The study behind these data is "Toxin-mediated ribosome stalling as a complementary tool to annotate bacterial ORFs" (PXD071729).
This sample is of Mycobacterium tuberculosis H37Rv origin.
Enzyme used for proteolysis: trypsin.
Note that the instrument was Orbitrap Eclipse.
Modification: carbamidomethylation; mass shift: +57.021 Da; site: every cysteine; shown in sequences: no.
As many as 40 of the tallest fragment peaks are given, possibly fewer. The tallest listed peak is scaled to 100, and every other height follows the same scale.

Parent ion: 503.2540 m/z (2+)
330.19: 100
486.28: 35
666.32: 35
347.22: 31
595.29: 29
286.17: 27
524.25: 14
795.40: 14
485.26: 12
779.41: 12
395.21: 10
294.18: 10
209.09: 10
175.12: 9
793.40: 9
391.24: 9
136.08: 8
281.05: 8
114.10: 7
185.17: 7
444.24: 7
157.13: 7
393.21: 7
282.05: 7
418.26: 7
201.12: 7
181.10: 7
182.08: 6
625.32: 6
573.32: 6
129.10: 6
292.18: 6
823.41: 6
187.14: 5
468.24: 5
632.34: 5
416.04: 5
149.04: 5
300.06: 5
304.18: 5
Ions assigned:
- 666.32: y6
- 595.29: y5
- 524.25: y4
- 779.41: y7
- 395.21: y3
- 209.09: b2-18
- 175.12: y1
- 136.08: Y immonium
- 393.21: b4-18
Assignment: EPIAAEYGR, 99%
Modified residues: none
Elemental formula: C44H68N12O15
Error: +0.7 ppm
Protein match: Alanine dehydrogenase (ald, P9WQB1)